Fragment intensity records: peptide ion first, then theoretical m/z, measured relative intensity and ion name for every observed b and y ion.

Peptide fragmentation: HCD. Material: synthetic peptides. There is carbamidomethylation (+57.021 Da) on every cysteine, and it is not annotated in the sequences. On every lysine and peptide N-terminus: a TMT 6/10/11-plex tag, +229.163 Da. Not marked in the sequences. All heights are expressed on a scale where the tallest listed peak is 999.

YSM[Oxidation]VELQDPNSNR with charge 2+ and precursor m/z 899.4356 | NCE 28
175.119	22	y1
393.234	67	b1
480.266	22	b2
587.290	999	y5
855.412	44	b5
943.459	22	y8
1211.582	200	b8

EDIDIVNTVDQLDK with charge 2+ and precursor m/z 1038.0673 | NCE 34
359.213	190	b1
376.276	999	y1
474.240	579	b2
491.303	220	y2
587.324	160	b3
604.387	150	y3
702.351	909	b4
732.445	490	y4
815.435	370	b5
847.472	190	y5
914.503	270	b6
946.541	100	y6
1028.546	140	b7
1047.588	70	y7
1129.594	60	b8
1161.631	160	y8
1228.662	40	b9
1260.700	120	y9
1343.689	100	b10
1373.784	110	y10
1471.748	30	b11
1488.811	40	y11
1584.832	20	b12
1601.895	40	y12
1699.859	40	b13

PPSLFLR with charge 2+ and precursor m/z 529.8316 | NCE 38
175.119	999	y1
288.203	60	y2
327.223	40	b1
366.724	20	y6^2
435.271	40	y3
511.308	180	b3
548.355	30	y4
624.392	559	b4
635.388	30	y5
732.440	350	y6
771.460	549	b5
884.544	200	b6

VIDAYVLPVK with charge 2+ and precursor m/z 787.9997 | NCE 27
329.239	370	b1
376.276	310	y1
442.323	240	b2
475.344	20	y2
557.350	629	b3
572.397	999	y3
628.387	210	b4
685.481	360	y4
784.549	180	y5
791.450	300	b5
890.518	370	b6
947.613	100	y6
1003.603	410	b7
1018.650	280	y7
1100.655	10	b8
1133.677	90	y8
1199.724	40	b9
1246.761	90	y9

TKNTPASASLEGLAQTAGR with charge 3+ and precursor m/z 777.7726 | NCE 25
452.287	500	b4^2
579.848	500	b7^2
615.366	500	b8^2
658.882	999	b9^2
715.424	500	b10^2
773.426	999	y8
779.946	999	b11^2
808.456	500	b12^2

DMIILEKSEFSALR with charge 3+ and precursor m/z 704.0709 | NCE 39
175.119	999	y1
288.203	70	y2
345.197	649	b1
359.240	60	y3
446.272	60	y4
476.238	509	b2
583.840	220	y8^2
589.322	569	b3
593.341	250	y5
648.361	90	y9^2
651.399	180	b7^2
694.915	90	b8^2
702.406	430	b4
704.904	190	y10^2
722.383	80	y6
759.436	240	b9^2
761.446	140	y11^2
809.415	140	y7
815.490	150	b5
817.988	90	y12^2
832.970	80	b10^2
876.486	150	b11^2
883.508	100	y13^2
912.005	110	b12^2
944.532	100	b6
968.547	150	b13^2
1166.673	40	y8
1295.716	40	y9

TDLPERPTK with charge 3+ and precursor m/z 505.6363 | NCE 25
287.692	38	y3^2
365.742	75	y4^2
376.276	19	y1
446.245	509	b2
471.266	207	b6^2
478.790	38	y6^2
535.332	999	y7^2
559.329	75	b3
574.376	151	y3
592.845	19	y8^2
785.424	57	b5

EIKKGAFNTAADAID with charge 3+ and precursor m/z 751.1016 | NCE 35
247.129	272	y2
359.213	91	b1
593.910	45	b4^2
657.939	91	b6^2
731.473	91	b7^2
788.495	182	b8^2
839.019	136	b9^2
874.537	182	b10^2
890.504	91	y13^2
910.056	91	b11^2
967.569	999	b12^2
1003.088	272	b13^2

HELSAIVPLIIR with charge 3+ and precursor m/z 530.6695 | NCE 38
175.119	110	y1
248.639	70	b2^2
288.203	30	y2
305.182	150	b3^2
306.216	210	y5^2
348.698	260	b4^2
367.229	120	b1
384.216	200	b5^2
401.287	130	y3
440.758	20	b6^2
496.272	200	b2
514.371	120	y4
609.356	80	b3
611.424	999	y5
696.388	130	b4
710.492	160	y6
767.425	420	b5
823.576	50	y7
880.509	150	b6
894.614	30	y8
979.577	10	b7
981.646	30	y9

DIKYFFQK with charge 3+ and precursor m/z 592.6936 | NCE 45
345.197	999	b1
376.276	529	y1
408.273	220	b3^2
458.281	300	b2
489.805	200	b4^2
504.334	270	y2
563.339	140	b5^2
636.873	60	b6^2
651.403	350	y3
659.900	40	y6^2
716.442	60	y7^2
798.471	240	y4
815.539	90	b3
961.534	200	y5
978.602	70	b4
1125.671	30	b5
1272.739	20	b6

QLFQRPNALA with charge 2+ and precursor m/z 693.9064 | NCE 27
358.229	400	b1
451.774	320	b5^2
471.313	190	b2
485.272	140	y5
557.322	70	b7^2
592.841	220	b8^2
618.381	140	b3
649.383	999	b9^2
746.440	140	b4
769.432	130	y7
902.541	100	b5
916.500	210	y8
1029.584	280	y9

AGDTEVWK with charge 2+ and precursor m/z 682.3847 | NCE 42
301.207	350	b1
358.229	130	b2
376.276	669	y1
473.256	999	b3
562.355	609	y2
574.303	220	b4
661.423	180	y3
703.346	839	b5
790.466	50	y4
802.414	290	b6
891.514	130	y5
988.494	50	b7
1063.562	40	y7